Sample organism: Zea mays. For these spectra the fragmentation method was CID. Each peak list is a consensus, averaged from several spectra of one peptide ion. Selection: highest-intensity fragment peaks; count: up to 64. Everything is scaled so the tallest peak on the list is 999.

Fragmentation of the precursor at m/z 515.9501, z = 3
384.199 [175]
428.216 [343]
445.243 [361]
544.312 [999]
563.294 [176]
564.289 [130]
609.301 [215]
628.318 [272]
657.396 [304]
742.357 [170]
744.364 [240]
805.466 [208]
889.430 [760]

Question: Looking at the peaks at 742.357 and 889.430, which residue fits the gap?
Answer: The gap comes to 147.073. The residue that fits is phenylalanine (F), residue mass 147.068.

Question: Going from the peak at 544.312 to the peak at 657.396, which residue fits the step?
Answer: A gap of 113.084 fits leucine or isoleucine (L/I), residue mass 113.084.

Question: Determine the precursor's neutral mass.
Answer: 1544.828 Da, obtained as 3 × (m/z − 1.00728).

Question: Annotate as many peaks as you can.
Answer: 445.243 y4 | 544.312 y5 | 657.396 y6 | 384.199 b3 | 628.318 b5 | 742.357 b6 | 889.430 b7 | 428.216 y4-NH3

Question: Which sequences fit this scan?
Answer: VFHLMNFLVNGVR, probability 0.99

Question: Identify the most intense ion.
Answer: The peak at m/z 544.312 is assigned to y5, which represents the last 5 residues (VNGVR), charge 1+.

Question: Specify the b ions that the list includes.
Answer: b3, b5, b6 and b7.